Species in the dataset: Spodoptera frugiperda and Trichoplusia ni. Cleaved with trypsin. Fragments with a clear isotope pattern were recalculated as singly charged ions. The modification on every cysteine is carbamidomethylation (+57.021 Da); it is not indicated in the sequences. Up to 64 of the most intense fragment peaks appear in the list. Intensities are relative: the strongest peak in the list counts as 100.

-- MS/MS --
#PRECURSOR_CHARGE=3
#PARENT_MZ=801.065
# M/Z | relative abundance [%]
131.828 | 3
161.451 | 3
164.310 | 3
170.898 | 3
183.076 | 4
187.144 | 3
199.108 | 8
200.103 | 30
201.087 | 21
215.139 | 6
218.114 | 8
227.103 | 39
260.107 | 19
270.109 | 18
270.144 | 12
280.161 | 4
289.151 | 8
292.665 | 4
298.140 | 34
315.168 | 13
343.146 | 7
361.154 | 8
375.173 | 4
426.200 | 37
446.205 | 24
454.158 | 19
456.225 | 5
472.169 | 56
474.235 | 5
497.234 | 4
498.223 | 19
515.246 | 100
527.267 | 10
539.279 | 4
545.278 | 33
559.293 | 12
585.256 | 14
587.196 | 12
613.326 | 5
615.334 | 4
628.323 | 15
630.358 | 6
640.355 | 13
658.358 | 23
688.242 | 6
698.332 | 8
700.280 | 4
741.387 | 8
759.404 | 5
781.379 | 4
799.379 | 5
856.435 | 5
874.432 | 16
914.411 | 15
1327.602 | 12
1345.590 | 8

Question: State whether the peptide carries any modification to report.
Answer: No modification to report.

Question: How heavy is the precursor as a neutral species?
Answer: Multiplying (m/z − 1.00728) by 3 gives a neutral mass of 2400.173 Da.

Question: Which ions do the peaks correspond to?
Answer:
218.114	y2
289.151	y3
515.246	y5
628.323	y6
260.107	b2
361.154	b3
474.235	b4
545.278	b5
658.358	b6
759.404	b7
874.432	b8
1345.590	b13
200.103	y2-H2O
201.087	y2-NH3
497.234	y5-H2O
498.223	y5-NH3
343.146	b3-H2O
456.225	b4-H2O
527.267	b5-H2O
640.355	b6-H2O
741.387	b7-H2O
856.435	b8-H2O
187.144	internal TL-CO
199.108	internal PE-CO
215.139	internal TL
227.103	internal PE
270.109	internal DPG
298.140	internal PEA
426.200	internal PEAQ
446.205	internal CTLA
472.169	internal PGDSD

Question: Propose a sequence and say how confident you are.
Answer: VCTLAITDPGDSDIITTLPEAQA (0.99)

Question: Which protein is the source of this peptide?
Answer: Large ribosomal subunit protein eL30 (LOC113492671, A0A7E5VCP5, Trichoplusia ni), residues 91 to 113.